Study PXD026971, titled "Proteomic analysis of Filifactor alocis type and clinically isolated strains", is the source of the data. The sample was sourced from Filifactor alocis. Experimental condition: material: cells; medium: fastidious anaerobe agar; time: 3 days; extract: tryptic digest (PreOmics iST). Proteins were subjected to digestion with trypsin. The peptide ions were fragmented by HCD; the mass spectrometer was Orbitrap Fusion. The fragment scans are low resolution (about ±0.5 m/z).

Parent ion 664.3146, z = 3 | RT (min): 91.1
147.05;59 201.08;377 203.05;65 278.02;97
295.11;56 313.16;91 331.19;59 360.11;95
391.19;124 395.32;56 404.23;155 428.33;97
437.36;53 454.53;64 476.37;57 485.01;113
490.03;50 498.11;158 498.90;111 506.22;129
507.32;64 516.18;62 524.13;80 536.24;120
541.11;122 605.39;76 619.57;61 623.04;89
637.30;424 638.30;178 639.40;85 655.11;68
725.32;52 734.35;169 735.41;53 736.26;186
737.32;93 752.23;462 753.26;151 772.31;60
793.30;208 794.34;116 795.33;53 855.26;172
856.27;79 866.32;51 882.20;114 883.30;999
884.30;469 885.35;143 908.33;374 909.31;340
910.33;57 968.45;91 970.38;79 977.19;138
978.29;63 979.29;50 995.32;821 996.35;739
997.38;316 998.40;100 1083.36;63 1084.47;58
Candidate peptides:
1. DLGIHSEMISDGVMDLMK [very high]
Error: +0.5 ppm
Bonds covered: 13 of 17
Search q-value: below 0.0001
From protein: 4-hydroxybutyrate coenzyme A transferase (cat, D6GQD7)
Position in protein: 230-247
Protein's organism: Filifactor alocis
Stretches of unproven order: D1-L2, G3-H5, S6-E7
Fragment matches: 147.05 = y1 | 201.08 = a2 | 278.02 = y2 | 391.19 = y3 | 454.53 = y8²⁺ | 498.11 = y9²⁺ | 506.22 = y4 | 536.24 = b5 | 637.30 = y5 | 638.30 = y5 isotope | 734.35 = b14-H2O²⁺ or b7-H2O | 736.26 = y6 | 737.32 = y6 isotope | 752.23 = b7 | 753.26 = b7 isotope | 793.30 = y7 | 794.34 = y7 isotope | 882.20 = y16²⁺ | 883.30 = b8 | 884.30 = b8 isotope | 908.33 = y8 | 995.32 = y9 | 1083.36 = b10